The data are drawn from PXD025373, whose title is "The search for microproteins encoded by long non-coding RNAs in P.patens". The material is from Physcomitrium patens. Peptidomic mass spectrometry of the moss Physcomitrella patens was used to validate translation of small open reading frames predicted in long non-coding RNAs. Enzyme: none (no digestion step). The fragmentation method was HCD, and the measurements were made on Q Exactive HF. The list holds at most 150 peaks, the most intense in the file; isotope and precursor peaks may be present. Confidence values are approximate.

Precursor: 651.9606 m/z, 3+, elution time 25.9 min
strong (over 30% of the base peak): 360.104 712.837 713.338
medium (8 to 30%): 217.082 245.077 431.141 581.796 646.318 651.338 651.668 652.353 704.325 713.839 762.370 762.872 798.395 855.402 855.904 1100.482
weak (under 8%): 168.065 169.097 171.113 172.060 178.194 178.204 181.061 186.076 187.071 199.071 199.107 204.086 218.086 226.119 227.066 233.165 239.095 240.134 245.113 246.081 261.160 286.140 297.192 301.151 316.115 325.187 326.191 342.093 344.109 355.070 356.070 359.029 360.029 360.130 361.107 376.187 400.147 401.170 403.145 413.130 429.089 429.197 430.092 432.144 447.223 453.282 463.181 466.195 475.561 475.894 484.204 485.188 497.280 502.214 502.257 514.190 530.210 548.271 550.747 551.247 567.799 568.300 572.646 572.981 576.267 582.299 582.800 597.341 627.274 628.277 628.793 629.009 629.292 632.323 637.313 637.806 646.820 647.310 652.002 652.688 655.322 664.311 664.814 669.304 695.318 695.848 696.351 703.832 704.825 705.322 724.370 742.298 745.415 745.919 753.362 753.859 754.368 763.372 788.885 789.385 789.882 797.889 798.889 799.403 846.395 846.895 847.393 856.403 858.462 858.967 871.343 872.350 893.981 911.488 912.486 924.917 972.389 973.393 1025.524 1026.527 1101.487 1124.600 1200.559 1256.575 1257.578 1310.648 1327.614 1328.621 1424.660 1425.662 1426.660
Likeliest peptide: DEDAVPAGVKTEDINHED
Assignment confidence: 99%
Modifications: none | Intensity explained: 69% | Bond coverage: 13 of 17 | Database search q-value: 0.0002 | Protein: Plastocyanin, chloroplastic (PETE, Q9SXW9) | Position in protein: 113-130 | Organism: Physcomitrium patens | Order not fixed by the main ion series: D1-E2, P6-A7, G8-V9, E17-D18
Fragment assignments: 169.097 (int PA), 171.113 (int AV), 187.071 (int DA), 217.082 (a2), 218.086 (a2 13C), 226.119 (int PAG), 227.066 (b2-18), 245.077 (b2), 246.081 (b2 13C), 286.140 (int DAV), 316.115 (int EDA), 325.187 (int VPAG), 326.191 (int VPAG 13C), 342.093 (b3-18), 360.104 (b3), 361.107 (b3 13C), 400.147 (y3), 403.145 (a4), 413.130 (b4-18), 431.141 (b4), 432.144 (b4 13C), 453.282 (int PAGVK), 502.214 (a5), 514.190 (y4), 530.210 (b5), 550.747 (y9^2), 551.247 (y9^2 13C), 628.793 (y11^2), 629.292 (y11^2 13C), 664.311 (b13^2), 664.814 (b13^2 13C), 703.832 (y13-18^2), 704.325 (y13-17^2), 704.825 (y13-17^2 13C), 705.322 (y13-17^2 13C2), 712.837 (y13^2), 713.338 (y13^2 13C), 713.839 (y13^2 13C2), 742.298 (y6), 753.362 (y14-18^2), 753.859 (y14-17^2), 762.370 (y14^2), 762.872 (y14^2 13C), 763.372 (y14^2 13C2), 788.885 (y15-18^2), 789.385 (y15-18^2 13C), 789.882 (y15-18^2 13C2), 797.889 (y15^2), 798.395 (y15^2 13C), 798.889 (y15^2 13C2), 846.395 (b16^2), 846.895 (y16-17^2), 847.393 (y16-17^2 13C), 855.402 (y16^2), 855.904 (y16^2 13C), 856.403 (y16^2 13C2), 871.343 (y7), 872.350 (y7 13C), 972.389 (y8), 973.393 (y8 13C), 1100.482 (y9), 1101.487 (y9 13C), 1256.575 (y11), 1257.578 (y11 13C), 1424.660 (y13), 1425.662 (y13 13C), 1426.660 (y13 13C2)